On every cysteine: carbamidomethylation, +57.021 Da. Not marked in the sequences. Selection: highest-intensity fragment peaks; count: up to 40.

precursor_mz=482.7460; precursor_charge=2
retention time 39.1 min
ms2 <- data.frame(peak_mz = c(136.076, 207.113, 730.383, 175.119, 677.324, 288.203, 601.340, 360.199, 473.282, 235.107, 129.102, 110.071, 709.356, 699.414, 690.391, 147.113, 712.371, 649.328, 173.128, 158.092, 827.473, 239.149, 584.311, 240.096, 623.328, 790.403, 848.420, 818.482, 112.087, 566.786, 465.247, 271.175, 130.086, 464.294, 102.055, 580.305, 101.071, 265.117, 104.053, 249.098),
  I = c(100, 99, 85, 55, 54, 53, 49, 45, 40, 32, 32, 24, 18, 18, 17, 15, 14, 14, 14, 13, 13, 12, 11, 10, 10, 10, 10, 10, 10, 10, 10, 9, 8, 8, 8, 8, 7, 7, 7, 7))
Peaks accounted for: 175.119 = y1 | 360.199 = y3 | 473.282 = y4 | 601.340 = y5 | 730.383 = y6 | 235.107 = b2 | 158.092 = y1-NH3 | 584.311 = y5-NH3 | 712.371 = y6-H2O | 207.113 = a2 | 101.071 = imm. Q | 102.055 = imm. E | 112.087 = imm. R-NH3 | 136.076 = imm. Y
Peptide call: AYEQLGQR (99%)
Modified residues: none
Monoisotopic mass: 963.4774 Da
Precursor error: +0.1 ppm
Bond coverage: 5 of 7
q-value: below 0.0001
From protein: Sodium-coupled neutral amino acid transporter 5 (Slc38a5, Q3U1J0)
Location: 120-127
Neutral mass: 963.477 Da
Stretches of unproven order: A1-Y2, G6-Q7

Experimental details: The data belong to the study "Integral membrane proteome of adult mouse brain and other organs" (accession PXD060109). This one is from Mus musculus. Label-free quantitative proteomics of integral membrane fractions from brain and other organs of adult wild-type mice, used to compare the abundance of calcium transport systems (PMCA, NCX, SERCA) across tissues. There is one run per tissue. Experimental condition: genotype: wild type; material: spleen; extract: integral membrane fraction (carbonate-extracted); time: adult. Digestion of the proteins employed trypsin.